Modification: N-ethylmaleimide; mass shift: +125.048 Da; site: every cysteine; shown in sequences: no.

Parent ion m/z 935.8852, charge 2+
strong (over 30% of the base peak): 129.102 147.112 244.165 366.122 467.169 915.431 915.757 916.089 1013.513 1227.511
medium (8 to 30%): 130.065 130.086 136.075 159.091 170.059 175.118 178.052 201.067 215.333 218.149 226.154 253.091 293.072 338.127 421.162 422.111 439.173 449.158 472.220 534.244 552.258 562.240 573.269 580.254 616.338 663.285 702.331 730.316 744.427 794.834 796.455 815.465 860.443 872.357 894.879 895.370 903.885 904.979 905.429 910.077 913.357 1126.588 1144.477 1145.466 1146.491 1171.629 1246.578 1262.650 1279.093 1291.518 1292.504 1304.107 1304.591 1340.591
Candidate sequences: {"CHTIM(ox)NCTQTCPK": "secure"}
PTMs: oxidation on M5 | Elemental formula: C76H119N21O26S4 | Error: +2.2 ppm | Bonds covered: 8 of 12 | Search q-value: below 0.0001 | Order not fixed by the main ion series: C1-H2, N6-Q9
What each peak is: 129.102 = y1-18, 130.086 = y1-17, 147.112 = y1, 201.067 = a1, 226.154 = y2-18, 244.165 = y2, 338.127 = a2, 366.122 = b2, 439.173 = a3, 449.158 = b3-18, 467.169 = b3, 472.220 = y3, 552.258 = a4, 562.240 = b4-18, 573.269 = y4, 580.254 = b4, 903.885 = precursor-64^2+, 1144.477 = y8, 1227.511 = y9-64, 1291.518 = y9, 1340.591 = y10-64

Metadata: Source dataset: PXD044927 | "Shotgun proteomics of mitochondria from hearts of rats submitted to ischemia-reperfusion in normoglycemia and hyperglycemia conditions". The sample material stems from Rattus norvegicus. Recorded for this sample: material: cardiac mitochondria; treatment: ex vivo ischemia-reperfusion; medium: hyperglycemic Krebs-Henseleit buffer. Digestion enzyme: trypsin. Run on Q Exactive HF.